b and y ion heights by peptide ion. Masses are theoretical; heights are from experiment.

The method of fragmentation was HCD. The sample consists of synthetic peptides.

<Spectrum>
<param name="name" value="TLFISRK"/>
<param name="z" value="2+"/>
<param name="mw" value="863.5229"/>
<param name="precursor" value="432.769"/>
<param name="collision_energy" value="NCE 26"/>
<x>215.139 325.703 362.207 382.245 390.246 503.330 650.398 763.482</x>
<rel_int>33 26 5 9 14 25 100 2</rel_int>
<ion>"b2" "y5^2" "b3" "y6^2" "y3" "y4" "y5" "y6"</ion>
</Spectrum>

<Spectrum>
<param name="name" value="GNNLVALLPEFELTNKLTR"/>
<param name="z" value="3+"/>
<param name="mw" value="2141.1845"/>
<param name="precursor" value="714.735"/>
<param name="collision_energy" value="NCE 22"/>
<x>172.072 286.115 399.199 498.267 569.304 674.367 682.388 730.909 787.451 795.472 822.970 872.504 877.478 929.046 986.067 1347.727</x>
<rel_int>6 14 22 11 3 23 2 19 26 1 100 95 1 11 5 4</rel_int>
<ion>"b2" "b3" "b4" "b5" "b6" "y11^2" "b7" "y12^2" "y13^2" "b8" "y14^2" "y15^2" "b16^2" "y16^2" "y17^2" "y11"</ion>
</Spectrum>

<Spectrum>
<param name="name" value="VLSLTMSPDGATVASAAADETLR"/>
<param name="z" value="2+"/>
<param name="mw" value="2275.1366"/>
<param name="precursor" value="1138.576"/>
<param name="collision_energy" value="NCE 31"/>
<x>175.119 213.160 288.203 300.192 389.251 413.276 518.293 633.320 645.364 704.357 732.396 772.881 775.394 816.397 846.432 933.464 1004.501 1072.534 1103.569 1204.617 1275.654 1332.675 1430.720 1447.702 1544.755 1631.787 1762.828 1863.875</x>
<rel_int>7 14 3 17 6 2 30 8 2 10 5 6 13 3 11 24 37 2 16 27 8 28 2 8 100 39 15 9</rel_int>
<ion>"y1" "b2" "y2" "b3" "y3" "b4" "y4" "y5" "b6" "y6" "b7" "y16^2" "y7" "y17^2" "y8" "y9" "y10" "b11" "y11" "y12" "y13" "y14" "b15" "y15" "y16" "y17" "y18" "y19"</ion>
</Spectrum>